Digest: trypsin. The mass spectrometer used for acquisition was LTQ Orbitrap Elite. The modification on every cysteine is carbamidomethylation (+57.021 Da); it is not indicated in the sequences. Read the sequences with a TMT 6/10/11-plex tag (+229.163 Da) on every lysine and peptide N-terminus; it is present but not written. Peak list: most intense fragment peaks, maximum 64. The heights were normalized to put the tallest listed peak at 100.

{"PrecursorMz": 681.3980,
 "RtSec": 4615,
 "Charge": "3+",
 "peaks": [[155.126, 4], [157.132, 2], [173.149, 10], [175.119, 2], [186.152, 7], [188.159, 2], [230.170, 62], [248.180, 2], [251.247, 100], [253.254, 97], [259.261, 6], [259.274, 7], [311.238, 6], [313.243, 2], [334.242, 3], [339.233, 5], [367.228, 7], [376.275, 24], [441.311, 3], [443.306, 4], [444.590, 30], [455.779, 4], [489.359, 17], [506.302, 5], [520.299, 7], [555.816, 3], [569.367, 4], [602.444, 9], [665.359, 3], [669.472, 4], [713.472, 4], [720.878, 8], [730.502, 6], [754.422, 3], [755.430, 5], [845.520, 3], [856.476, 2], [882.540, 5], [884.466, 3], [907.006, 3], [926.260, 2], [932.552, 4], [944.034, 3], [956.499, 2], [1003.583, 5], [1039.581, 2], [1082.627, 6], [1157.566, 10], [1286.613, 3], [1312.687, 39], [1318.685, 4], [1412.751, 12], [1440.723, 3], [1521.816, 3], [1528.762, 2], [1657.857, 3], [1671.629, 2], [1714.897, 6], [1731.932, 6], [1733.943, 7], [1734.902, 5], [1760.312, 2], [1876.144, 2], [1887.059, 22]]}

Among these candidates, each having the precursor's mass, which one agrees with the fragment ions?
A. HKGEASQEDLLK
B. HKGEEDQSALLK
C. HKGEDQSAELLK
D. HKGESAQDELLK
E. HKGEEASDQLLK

Answer: E

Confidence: 99%
Explained peaks: 230.170 -> cleaved tag | 339.233 -> a1 | 367.228 -> b1 | 376.275 -> y1 | 455.779 -> b4++ | 489.359 -> y2 | 520.299 -> b5++ | 555.816 -> b6++ | 602.444 -> y3 | 713.472 -> y4-NH3 | 720.878 -> b9++ | 730.502 -> y4 | 845.520 -> y5 | 932.552 -> y6 | 1003.583 -> y7 | 1039.581 -> b5 | 1312.687 -> b8 | 1318.685 -> y10